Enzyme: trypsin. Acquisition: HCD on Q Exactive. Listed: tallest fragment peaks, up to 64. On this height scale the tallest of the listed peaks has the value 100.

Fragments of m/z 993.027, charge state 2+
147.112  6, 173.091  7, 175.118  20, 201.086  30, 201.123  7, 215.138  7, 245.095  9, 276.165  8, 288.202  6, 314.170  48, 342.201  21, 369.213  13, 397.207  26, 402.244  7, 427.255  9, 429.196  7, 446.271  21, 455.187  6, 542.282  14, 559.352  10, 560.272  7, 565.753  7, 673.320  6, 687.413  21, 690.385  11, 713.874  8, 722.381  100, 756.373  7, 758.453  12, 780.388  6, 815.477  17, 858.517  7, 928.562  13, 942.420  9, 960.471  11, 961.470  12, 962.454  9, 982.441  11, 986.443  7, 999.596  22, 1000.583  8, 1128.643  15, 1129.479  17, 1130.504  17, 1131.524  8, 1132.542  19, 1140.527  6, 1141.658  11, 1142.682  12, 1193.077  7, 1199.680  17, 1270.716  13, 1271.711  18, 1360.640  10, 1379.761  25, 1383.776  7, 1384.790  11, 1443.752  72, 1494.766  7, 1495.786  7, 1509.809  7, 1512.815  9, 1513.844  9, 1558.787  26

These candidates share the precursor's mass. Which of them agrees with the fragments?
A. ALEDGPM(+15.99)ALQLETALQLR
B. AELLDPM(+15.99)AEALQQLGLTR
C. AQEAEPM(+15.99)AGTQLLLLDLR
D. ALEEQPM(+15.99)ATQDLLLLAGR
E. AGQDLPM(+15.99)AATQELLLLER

Candidate B: AELLDPM(+15.99)AEALQQLGLTR. Ion matches (b and y): 4 for A, 18 for B, 2 for C, 2 for D and 1 for E.

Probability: 0.90
Fragment matches:
* 175.12 = y1
* 276.17 = y2
* 446.27 = y4
* 559.35 = y5
* 687.41 = y6
* 815.48 = y7
* 928.56 = y8
* 999.60 = y9
* 1128.64 = y10
* 1199.68 = y11
* 1443.75 = y13
* 722.38 = y13(2+)
* 1558.79 = y14
* 201.09 = b2
* 314.17 = b3
* 427.26 = b4
* 542.28 = b5
* 986.44 = b9
* 1379.76 = y13-64
* 690.39 = y13-64(2+)
* 713.87 = y13-17(2+)
* 173.09 = a2
* 215.14 = LT internal
* 245.10 = PM(+15.99) internal
* 342.20 = LLD internal